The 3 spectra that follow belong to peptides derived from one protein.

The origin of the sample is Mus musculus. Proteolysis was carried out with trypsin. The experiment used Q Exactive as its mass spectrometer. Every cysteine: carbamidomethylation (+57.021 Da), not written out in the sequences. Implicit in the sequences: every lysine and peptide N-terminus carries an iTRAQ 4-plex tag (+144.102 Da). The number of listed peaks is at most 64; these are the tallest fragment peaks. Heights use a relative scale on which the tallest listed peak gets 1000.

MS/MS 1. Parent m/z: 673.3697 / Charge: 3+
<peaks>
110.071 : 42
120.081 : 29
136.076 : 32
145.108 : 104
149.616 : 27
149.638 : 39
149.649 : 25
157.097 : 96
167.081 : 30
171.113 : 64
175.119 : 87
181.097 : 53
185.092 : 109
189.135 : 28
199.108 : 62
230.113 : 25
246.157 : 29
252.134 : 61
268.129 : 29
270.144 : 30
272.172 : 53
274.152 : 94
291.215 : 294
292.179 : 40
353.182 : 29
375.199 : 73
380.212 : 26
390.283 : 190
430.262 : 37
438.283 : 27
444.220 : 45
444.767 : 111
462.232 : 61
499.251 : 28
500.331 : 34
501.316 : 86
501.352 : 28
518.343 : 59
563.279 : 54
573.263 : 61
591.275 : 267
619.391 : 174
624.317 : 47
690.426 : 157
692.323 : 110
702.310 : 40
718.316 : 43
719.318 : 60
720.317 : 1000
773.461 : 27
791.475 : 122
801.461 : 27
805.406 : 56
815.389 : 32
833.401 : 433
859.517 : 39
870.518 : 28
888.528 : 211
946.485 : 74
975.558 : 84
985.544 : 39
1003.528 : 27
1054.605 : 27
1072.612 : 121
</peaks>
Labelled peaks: y1+ +K 291.215; y2+ +V 390.283; y3+ +Q 518.343; y4+ +T 619.391; y5+ +A 690.426; y6+ +T 791.475; y7+ +P 888.528; y7++ 444.767; y8+ +S 975.558; y9+ +P 1072.612; b1+ +E 274.152; b2+ +T 375.199; b3+ +S 462.232; b4+ +E 591.275; b5+ +E 720.317; b6+ +L 833.401; b7+ +L 946.485; y3-H2O+ 500.331; y3-NH3+ 501.316; y6-H2O+ 773.461; y7-H2O+ 870.518; y9-H2O+ 1054.605; b3-H2O+ 444.220; b4-H2O+ 573.263; b5-H2O+ 702.310; b6-H2O+ 815.389; a1+ 246.157; a4+ 563.279; a5+ 692.323; a6+ 805.406; int. PS-CO 157.097; int. PS-H2O 167.081; int. PT-CO 171.113; int. PT-H2O 181.097; int. PS 185.092; int. PT 199.108; int. TQ 230.113; int. PTA-H2O 252.134; int. PTA 270.144; int. PTATQ 499.251; tag ion 145.108
Sequences that fit:
- ETSEELLPSPTATQVK [0.99]

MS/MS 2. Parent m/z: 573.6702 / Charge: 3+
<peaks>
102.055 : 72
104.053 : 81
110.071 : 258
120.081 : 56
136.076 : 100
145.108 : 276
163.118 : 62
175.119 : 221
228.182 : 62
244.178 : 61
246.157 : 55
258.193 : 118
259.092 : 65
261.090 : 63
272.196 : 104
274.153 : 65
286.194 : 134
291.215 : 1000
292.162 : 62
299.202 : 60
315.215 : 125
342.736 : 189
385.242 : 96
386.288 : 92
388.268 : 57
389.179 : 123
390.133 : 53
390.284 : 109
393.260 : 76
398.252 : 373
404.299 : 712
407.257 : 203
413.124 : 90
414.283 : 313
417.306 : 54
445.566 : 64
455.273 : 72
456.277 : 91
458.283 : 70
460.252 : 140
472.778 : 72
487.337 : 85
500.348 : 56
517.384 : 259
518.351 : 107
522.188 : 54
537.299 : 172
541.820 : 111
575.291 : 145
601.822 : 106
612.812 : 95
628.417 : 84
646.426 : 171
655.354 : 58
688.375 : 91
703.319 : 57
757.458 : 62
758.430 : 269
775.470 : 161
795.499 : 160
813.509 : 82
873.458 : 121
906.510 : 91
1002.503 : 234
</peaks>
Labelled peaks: y1+ +K 291.215; y2+ +L 404.299; y3+ +I 517.384; y4+ +E 646.426; y5+ +E 775.470; y6+ +M 906.510; b1+ +K 417.306; b2+ +T 518.351; b5+ +PPT 813.509; b5++ 407.257; b6++ +M 472.778; b7++ +E 537.299; b8++ +E 601.822; y2-H2O+ 386.288; y4-H2O+ 628.417; y5-H2O+ 757.458; b2-H2O+ 500.348; b3-H2O++ 299.202; b5-H2O+ 795.499; b5-H2O++ 398.252; int. EE 259.092; int. ME 261.090; int. MEE 390.133; E immonium 102.055; M immonium 104.053; tag ion 145.108
Sequences that fit:
- KTPPTMEEILK [0.90]

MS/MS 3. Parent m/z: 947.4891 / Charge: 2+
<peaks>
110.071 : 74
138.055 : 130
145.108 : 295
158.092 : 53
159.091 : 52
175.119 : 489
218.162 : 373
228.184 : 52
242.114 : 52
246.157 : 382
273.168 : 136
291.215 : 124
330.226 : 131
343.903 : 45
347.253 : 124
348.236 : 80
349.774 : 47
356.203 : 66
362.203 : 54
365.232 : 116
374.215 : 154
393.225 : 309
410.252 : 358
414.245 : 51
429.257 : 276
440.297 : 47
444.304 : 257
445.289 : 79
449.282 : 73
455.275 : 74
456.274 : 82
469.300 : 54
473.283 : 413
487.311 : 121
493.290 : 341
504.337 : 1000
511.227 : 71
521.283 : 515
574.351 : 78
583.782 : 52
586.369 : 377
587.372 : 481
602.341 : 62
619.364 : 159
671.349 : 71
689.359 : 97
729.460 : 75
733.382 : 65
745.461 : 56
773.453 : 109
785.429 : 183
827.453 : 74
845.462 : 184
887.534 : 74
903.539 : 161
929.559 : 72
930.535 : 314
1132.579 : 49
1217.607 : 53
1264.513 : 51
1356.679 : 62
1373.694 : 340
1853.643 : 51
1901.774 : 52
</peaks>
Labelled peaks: y1+ +R 175.119; y3+ +GK 504.337; y4+ +D 619.364; y6+ +PE 845.462; y8+ +WT 1132.579; y11+ +PGS 1373.694; b1+ +T 246.157; b2+ +F 393.225; b3+ +Q 521.283; y1-NH3+ 158.092; y3-NH3+ 487.311; y4-NH3+ 602.341; y6-H2O+ 827.453; a1+ 218.162; a2+ 365.232; a3+ 493.290; int. PGS 242.114; int. GK 330.226; int. PEDGK 671.349; W immonium 159.091; tag ion 145.108
Sequences that fit:
- TFQPGSWTPEDGKR [0.99]

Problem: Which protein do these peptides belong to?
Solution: NADH dehydrogenase [ubiquinone] 1 alpha subcomplex assembly factor 2 (Ndufaf2, Q59J78).

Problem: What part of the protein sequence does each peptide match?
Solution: KTPPTMEEILK (80-90), ETSEELLPSPTATQVK (114-129), TFQPGSWTPEDGKR (152-165).

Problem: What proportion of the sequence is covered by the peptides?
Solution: Sequence coverage: 41/168 residues, 24%.